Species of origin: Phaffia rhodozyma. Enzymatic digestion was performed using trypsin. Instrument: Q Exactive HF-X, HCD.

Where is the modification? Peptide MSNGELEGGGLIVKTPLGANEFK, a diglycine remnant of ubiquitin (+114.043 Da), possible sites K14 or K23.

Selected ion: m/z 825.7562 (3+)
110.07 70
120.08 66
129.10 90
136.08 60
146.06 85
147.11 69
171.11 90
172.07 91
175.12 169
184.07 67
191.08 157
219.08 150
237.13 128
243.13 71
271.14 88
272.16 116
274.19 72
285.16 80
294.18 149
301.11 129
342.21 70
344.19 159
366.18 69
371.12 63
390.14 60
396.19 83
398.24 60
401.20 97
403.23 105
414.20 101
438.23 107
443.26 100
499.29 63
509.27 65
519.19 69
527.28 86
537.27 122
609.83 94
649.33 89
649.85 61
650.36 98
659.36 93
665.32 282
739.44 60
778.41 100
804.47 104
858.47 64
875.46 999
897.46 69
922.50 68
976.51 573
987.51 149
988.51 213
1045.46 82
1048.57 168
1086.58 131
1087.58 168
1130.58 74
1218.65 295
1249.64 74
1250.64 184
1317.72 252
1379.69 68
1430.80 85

y6 at 665.32, y8 at 875.46 and y9 at 976.51 can be matched with the modification on K14, but not with it on K23. site: K14 | peptide: MSNGELEGGGLIVK[GG]TPLGANEFK.

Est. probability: 99%
Labelled peaks:
120.08 → imm. F
129.10 → y1-H2O
147.11 → y1
171.11 → internal GL
172.07 → internal NG
191.08 → a2
219.08 → b2
243.13 → internal EL
285.16 → internal GGGL
294.18 → y2
301.11 → internal NGE
342.21 → internal VK[GG]
344.19 → internal K[GG]T
390.14 → b4
414.20 → internal NGEL
438.23 → y8++
443.26 → internal VK[GG]T
519.19 → b5
537.27 → y4
609.83 → y10++
650.36 → y11-H2O++
659.36 → y11++
665.32 → y6
778.41 → y7
875.46 → y8
897.46 → b17-NH3++
922.50 → y17++
976.51 → y9
1045.46 → b11
1218.65 → y10
1317.72 → y11
1430.80 → y12